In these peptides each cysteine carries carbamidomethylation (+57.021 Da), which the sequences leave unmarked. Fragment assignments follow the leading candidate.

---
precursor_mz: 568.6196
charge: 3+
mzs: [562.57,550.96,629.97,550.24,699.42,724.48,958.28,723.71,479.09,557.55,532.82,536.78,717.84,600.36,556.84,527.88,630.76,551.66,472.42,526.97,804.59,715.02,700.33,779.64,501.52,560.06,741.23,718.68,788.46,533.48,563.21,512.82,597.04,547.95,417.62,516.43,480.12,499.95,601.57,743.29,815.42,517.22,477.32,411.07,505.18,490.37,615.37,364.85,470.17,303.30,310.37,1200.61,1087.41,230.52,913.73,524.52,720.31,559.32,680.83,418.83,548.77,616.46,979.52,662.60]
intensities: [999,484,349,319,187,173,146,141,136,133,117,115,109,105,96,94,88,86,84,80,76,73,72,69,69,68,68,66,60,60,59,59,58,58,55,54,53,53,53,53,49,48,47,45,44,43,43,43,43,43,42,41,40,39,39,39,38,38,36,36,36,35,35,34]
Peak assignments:
600.36  y6
815.42  y8
472.42  y9²⁺
536.78  y10²⁺
629.97  y12²⁺
723.71  y14²⁺
788.46  y15²⁺
527.88  y10-H2O²⁺
743.29  b7-H2O
958.28  b9-H2O
699.42  b13-H2O²⁺
562.57  precursor-H2O³⁺
ID: QESTSVEQSKPVDAAK
Match probability: 99%
PTMs: none
Chemical formula: C70H118N20O29
Calculated mass: 1702.8374 Da
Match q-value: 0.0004
Protein match: Armadillo-like repeats domain-containing protein (KP509_03G050800, A0A8T2V3Y4)
Taxon: Ceratopteris richardii

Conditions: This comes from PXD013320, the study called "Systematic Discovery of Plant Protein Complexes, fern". Species: Ceratopteris richardii. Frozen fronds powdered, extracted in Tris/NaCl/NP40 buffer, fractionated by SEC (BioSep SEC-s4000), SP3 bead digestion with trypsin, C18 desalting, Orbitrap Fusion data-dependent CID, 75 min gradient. Sample conditions: run type: fraction series; material: frond extract; extract: native extract, size exclusion chromatography. Cleavage enzyme: trypsin. Note that the instrument was Orbitrap Fusion. Expect fragment mass errors of up to 0.5 m/z.